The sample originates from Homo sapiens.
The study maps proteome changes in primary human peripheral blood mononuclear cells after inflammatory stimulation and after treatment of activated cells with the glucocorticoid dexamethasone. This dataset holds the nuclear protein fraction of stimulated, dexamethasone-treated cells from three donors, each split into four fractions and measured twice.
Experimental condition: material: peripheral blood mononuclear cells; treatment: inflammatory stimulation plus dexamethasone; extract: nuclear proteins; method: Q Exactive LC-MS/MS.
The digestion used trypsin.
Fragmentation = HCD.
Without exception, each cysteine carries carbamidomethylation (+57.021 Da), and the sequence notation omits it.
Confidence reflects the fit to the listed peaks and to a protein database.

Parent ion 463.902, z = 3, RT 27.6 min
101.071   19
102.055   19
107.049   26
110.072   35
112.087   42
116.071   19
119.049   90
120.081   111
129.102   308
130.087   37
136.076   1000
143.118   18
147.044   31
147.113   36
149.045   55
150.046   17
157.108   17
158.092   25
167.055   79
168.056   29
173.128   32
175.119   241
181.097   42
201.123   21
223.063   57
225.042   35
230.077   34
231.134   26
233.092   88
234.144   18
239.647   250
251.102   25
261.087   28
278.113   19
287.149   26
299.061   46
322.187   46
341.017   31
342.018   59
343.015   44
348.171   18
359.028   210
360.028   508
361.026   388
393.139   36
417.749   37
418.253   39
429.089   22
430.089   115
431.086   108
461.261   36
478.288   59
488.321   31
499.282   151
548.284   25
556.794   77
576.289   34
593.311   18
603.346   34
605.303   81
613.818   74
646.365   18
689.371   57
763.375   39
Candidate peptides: {"YNDYKLDFRR": "99%"}
Calculated mass: 1388.6837 Da | From protein: Serrate RNA effector molecule homolog (SRRT, Q9BXP5) | Location: 172-181 | Stretches of unproven order: K5-L6, F8-R9
Annotated peaks:
101.071   19 ?
102.055   19 ?
107.049   26 ?
110.072   35 ?
112.087   42 R-NH3 immonium
116.071   19 ?
119.049   90 ?
120.081   111 F immonium
129.102   308 ?
130.087   37 ?
136.076   1000 Y immonium
143.118   18 ?
147.044   31 ?
147.113   36 ?
149.045   55 ?
150.046   17 ?
157.108   17 y1-H2O
158.092   25 y1-NH3
167.055   79 ?
168.056   29 ?
173.128   32 ?
175.119   241 y1
181.097   42 ?
201.123   21 ?
223.063   57 ?
225.042   35 ?
230.077   34 internal ND
231.134   26 y3-NH3(2+)
233.092   88 ?
234.144   18 ?
239.647   250 y3(2+)
251.102   25 ?
261.087   28 b2-NH3
278.113   19 b2
287.149   26 ?
299.061   46 ?
322.187   46 ?
341.017   31 ?
342.018   59 ?
343.015   44 ?
348.171   18 ?
359.028   210 ?
360.028   508 ?
361.026   388 ?
393.139   36 b3
417.749   37 y6(2+)
418.253   39 y6(2+) isotope
429.089   22 ?
430.089   115 ?
431.086   108 ?
461.261   36 y3-NH3
478.288   59 y3
488.321   31 ?
499.282   151 y7(2+)
548.284   25 y8-NH3(2+)
556.794   77 y8(2+)
576.289   34 y4-NH3
593.311   18 y4
603.346   34 ?
605.303   81 y9-NH3(2+)
613.818   74 y9(2+)
646.365   18 ?
689.371   57 y5-NH3
763.375   39 ?